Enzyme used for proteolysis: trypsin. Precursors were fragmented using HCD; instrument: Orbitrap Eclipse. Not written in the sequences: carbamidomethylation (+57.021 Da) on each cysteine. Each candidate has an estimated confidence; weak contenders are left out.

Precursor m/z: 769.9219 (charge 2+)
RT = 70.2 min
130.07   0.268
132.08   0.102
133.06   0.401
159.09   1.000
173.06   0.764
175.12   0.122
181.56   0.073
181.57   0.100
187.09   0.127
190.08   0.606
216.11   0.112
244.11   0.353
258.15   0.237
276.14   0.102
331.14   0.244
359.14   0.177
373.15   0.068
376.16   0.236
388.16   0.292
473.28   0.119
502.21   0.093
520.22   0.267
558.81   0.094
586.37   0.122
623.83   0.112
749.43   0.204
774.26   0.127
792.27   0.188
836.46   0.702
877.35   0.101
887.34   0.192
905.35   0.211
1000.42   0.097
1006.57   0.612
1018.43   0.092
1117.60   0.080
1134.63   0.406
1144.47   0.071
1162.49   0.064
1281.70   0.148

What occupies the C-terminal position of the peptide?
Arginine, i.e. R.

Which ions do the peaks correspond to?
175.12 y1, 473.28 y4, 586.37 y5, 749.43 y6, 836.46 y7, 1006.57 y8, 1134.63 y9, 1281.70 y10, 258.15 b3, 1117.60 y9-NH3, 558.81 y9-H2O²⁺

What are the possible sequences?
  SGLFQK(ac)SYLNAIR - very strong

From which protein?
Protein NRD1 (NRD1, P53617), residues 134 to 146.

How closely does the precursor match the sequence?
Against the calculated m/z of 769.9199, the error is +2.6 ppm.

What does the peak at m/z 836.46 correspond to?
m/z: 836.46 | Ion: y7 | Description: the last 7 residues (SYLNAIR), charge 1+